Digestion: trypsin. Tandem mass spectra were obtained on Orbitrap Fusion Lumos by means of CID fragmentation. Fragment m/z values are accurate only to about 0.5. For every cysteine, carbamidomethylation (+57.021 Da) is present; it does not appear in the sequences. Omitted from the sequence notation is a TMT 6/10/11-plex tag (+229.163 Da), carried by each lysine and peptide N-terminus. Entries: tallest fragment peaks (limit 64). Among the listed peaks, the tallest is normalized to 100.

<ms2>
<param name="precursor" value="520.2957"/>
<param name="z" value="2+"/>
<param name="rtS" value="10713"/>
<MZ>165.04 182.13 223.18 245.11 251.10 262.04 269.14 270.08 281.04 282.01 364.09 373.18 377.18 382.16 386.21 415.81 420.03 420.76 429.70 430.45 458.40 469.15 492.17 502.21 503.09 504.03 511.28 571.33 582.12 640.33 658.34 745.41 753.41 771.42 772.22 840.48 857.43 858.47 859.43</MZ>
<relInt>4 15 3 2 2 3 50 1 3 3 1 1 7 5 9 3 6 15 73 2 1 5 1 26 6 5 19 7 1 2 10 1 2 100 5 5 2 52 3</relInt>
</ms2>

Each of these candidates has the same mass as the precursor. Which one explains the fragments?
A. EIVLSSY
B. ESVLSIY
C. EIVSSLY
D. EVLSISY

EVLSISY, listed as D. Matching b and y ions: 6 for A, 5 for B, 7 for C and 10 for D.

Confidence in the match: 99%
Fragment annotation: y1 182.13; y2 269.14; y3 382.16; y4 469.15; b3 571.33; b4 658.34; b5 771.42; b6 858.47; y1-NH3 165.04; y2-H2O 251.10; b4-H2O 640.33; b5-H2O 753.41; b6-H2O 840.48; p-H2O++ 511.28; b6 M+1 859.43